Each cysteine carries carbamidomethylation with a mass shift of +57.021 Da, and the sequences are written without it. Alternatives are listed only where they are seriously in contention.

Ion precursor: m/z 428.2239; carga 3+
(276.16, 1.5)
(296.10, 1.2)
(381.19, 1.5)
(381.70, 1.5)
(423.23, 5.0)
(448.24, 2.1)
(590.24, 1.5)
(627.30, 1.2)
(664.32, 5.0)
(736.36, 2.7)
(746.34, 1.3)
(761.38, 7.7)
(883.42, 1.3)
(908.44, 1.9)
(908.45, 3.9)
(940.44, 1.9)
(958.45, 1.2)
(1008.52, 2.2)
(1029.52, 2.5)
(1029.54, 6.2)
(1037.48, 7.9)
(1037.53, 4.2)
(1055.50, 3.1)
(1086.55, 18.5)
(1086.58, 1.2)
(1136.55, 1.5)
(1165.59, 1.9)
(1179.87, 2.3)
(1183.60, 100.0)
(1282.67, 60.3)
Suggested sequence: VPGHRPTDFEK
P(correct): 99%
Theoretical neutral mass: 1281.6466 Da
Precursor mass error: +2.6 ppm
Cleavages seen: 7 of 10
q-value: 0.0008
Measured neutral mass: 1281.650 Da
Interpreted peaks:
276.16 → y2
423.23 → y3
736.36 → y6
1029.52 → y8
1086.55 → y9
1136.55 → b10
1165.59 → y10-H2O
1183.60 → y10
1282.67 → parent

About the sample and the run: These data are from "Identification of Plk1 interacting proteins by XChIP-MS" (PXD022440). The biological material was derived from Xenopus laevis. Sample details: material: chromatin immunoprecipitate from sperm nuclei replicated in egg extract; extract: formaldehyde cross-linked chromatin immunoprecipitation, in-gel tryptic digest. Digestion protease: trypsin. Spectrometer: TripleTOF 4600.